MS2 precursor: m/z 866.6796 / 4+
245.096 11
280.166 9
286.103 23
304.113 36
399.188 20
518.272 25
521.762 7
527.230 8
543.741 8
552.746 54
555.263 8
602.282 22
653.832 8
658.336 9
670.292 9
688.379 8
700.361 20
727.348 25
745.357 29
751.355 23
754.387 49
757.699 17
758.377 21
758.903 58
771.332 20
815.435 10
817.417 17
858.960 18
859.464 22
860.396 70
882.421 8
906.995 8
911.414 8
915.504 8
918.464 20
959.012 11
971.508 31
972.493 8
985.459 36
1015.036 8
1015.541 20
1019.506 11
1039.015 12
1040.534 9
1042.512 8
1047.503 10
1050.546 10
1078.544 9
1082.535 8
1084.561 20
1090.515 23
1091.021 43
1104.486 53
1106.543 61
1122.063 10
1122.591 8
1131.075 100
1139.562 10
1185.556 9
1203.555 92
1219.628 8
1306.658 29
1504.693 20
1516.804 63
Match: IKAETDSDPM(+15.99)VPSC(+57.02)SLSLPLSISTTEAVSFHK - secure
Monoisotopic mass: 3462.6898 Da
Mass error: -0.2 ppm
Share of listed intensity explained: 68%
Bonds covered: 19 of 31
Assigned peaks:
245.096 11 int. PM(+15.99)
280.166 9 ?
286.103 23 int. TDS-H2O
304.113 36 int. TDS
399.188 20 ?
518.272 25 y4
521.762 7 ?
527.230 8 ?
543.741 8 b10-H2O^2
552.746 54 b10^2
555.263 8 ?
602.282 22 b11^2
653.832 8 y12^2
658.336 9 b6
670.292 9 ?
688.379 8 y6
700.361 20 ?
727.348 25 b7-H2O
745.357 29 ?
751.355 23 ?
754.387 49 y21^3
757.699 17 ?
758.377 21 ?
758.903 58 y14^2
771.332 20 ?
815.435 10 y15^2
817.417 17 y7
858.960 18 y16^2
859.464 22 y16^2 isotope
860.396 70 b8
882.421 8 ?
906.995 8 y17-NH3^2
911.414 8 ?
915.504 8 y17^2
918.464 20 y8
959.012 11 y18^2
971.508 31 ?
972.493 8 ?
985.459 36 ?
1015.036 8 ?
1015.541 20 ?
1019.506 11 y9
1039.015 12 y19^2
1040.534 9 ?
1042.512 8 ?
1047.503 10 ?
1050.546 10 ?
1078.544 9 ?
1082.535 8 y20^2
1084.561 20 ?
1090.515 23 ?
1091.021 43 ?
1104.486 53 b10
1106.543 61 y10
1122.063 10 y21-H2O^2
1122.591 8 ?
1131.075 100 y21^2
1139.562 10 b11-CH4SO
1185.556 9 b11-H2O
1203.555 92 b11
1219.628 8 y11
1306.658 29 y12
1504.693 20 ?
1516.804 63 y14

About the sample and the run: In terms of species, the sample is from Homo sapiens. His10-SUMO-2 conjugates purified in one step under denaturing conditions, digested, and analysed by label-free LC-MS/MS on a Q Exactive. enzyme=trypsin. The technique used to fragment the peptides was HCD.